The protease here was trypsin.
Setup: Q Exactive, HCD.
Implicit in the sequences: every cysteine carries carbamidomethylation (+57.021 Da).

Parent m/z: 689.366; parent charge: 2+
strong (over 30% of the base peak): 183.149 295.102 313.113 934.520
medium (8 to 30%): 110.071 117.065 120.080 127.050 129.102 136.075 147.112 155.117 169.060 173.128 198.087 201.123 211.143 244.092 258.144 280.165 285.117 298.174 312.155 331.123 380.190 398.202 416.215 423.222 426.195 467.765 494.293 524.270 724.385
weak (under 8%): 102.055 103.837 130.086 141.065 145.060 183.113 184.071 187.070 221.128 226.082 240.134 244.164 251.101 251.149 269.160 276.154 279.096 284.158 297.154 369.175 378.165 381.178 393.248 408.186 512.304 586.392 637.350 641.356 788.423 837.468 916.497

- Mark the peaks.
  147.112 is y1 +K; 276.154 is y2 +E; 423.222 is y3 +F; 524.270 is y4 +T; 637.350 is y5 +L; 724.385 is y6 +S; 837.468 is y7 +I; 934.520 is y8 +P; 467.765 is y8(2+); 187.070 is b2 +EG; 244.092 is b3 +G; 331.123 is b4 +S; 129.102 is y1-18; 130.086 is y1-17; 258.144 is y2-18; 169.060 is b2-18; 226.082 is b3-18; 313.113 is b4-18; 426.195 is b5-18; 102.055 is a1; 117.065 is internal GS-28; 127.050 is internal GS-18; 145.060 is internal GS; 173.128 is internal SI-28; 183.113 is internal SI-18; 183.149 is internal IP-28; 201.123 is internal SI; 211.143 is internal IP; 280.165 is internal SIP-18; 298.174 is internal SIP; 378.165 is internal TFE; 512.304 is internal PISLT; 120.080 is imm(F)

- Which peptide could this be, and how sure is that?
  EGGSIPISLTFEK (very strong, 99%)

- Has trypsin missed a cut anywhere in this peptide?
  No missed sites.